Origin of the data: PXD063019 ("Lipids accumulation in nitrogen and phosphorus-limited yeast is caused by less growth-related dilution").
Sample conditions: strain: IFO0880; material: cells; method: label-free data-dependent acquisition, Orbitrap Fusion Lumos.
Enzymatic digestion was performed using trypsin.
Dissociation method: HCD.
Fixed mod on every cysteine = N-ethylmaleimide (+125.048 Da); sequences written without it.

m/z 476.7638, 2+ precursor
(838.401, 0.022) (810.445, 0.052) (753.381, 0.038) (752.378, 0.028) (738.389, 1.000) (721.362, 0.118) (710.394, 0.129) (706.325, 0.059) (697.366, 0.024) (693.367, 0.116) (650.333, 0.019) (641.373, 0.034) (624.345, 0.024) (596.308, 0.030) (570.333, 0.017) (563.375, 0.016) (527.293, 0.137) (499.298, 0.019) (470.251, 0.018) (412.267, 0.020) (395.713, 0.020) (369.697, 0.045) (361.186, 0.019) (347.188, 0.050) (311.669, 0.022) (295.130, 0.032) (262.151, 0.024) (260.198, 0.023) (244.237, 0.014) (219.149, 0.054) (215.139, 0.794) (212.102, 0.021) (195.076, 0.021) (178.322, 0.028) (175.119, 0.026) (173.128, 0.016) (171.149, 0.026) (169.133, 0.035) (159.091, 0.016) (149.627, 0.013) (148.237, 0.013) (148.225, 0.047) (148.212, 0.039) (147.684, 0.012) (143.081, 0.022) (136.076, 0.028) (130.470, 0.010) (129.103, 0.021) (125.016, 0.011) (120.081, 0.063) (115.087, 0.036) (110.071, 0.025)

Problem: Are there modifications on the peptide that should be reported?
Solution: No, none.

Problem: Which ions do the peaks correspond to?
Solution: 215.139 -> y2 +PV | 697.366 -> y6 | 810.445 -> y7 +I | 143.081 -> b2 +AA | 412.267 -> b4 +IR | 527.293 -> b5 +D | 624.345 -> b6 +P | 738.389 -> b7 +N | 369.697 -> b7 2+ | 721.362 -> b7-NH3 | 361.186 -> b7-NH3 2+ | 115.087 -> a2 | 499.298 -> a5 | 710.394 -> a7 | 212.102 -> PN internal

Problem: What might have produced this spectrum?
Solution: AAIRDPNPV, probability 99%

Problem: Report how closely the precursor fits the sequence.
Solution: The expected m/z is 476.7642, making the error -0.8 ppm.

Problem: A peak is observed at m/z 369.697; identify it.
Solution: The annotation at m/z 369.697 is b7 2+, which stands for the first 7 residues (AAIRDPN), charge 2+.